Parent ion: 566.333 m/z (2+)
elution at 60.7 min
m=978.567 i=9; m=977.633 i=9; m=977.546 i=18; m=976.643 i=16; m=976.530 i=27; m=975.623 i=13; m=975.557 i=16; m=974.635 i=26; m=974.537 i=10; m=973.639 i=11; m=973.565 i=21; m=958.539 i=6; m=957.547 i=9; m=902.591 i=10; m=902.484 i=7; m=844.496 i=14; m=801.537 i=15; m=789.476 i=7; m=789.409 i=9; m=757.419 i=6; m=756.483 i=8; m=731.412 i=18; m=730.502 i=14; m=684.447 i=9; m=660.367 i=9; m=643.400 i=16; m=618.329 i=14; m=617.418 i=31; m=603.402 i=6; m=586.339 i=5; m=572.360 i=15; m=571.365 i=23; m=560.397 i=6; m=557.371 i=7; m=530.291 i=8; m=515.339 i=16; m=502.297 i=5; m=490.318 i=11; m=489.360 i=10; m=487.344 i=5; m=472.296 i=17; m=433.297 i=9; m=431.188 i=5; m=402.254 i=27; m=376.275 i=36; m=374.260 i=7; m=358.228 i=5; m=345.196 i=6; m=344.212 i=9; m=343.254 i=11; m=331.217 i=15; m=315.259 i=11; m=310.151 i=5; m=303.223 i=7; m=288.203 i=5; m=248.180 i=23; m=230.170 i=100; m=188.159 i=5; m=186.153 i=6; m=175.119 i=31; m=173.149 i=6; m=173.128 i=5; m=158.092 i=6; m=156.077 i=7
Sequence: [TMT6plex]-LEVLSGER (0.50) or [TMT6plex]-LEVISGER (0.50)
Neutral mass: 1130.651 Da
Peak assignments (best match): 175.119 (y1+), 660.367 (y6+), 789.409 (y7+), 343.254 (b1+), 472.296 (b2+), 571.365 (b3+), 684.447 (b4+), 957.547 (b7+), 158.092 (y1-NH3+), 431.188 (y4-NH3+), 315.259 (a1+), 230.170 (whole tag)

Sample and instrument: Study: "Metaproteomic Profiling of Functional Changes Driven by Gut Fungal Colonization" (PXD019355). Material from Mus musculus was analysed. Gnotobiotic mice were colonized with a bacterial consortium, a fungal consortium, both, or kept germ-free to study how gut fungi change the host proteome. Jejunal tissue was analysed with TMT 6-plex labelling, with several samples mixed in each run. Conditions of this sample: material: jejunal tissue. The digest was prepared with trypsin. MS instrument: Orbitrap Fusion Lumos | fragmentation: HCD.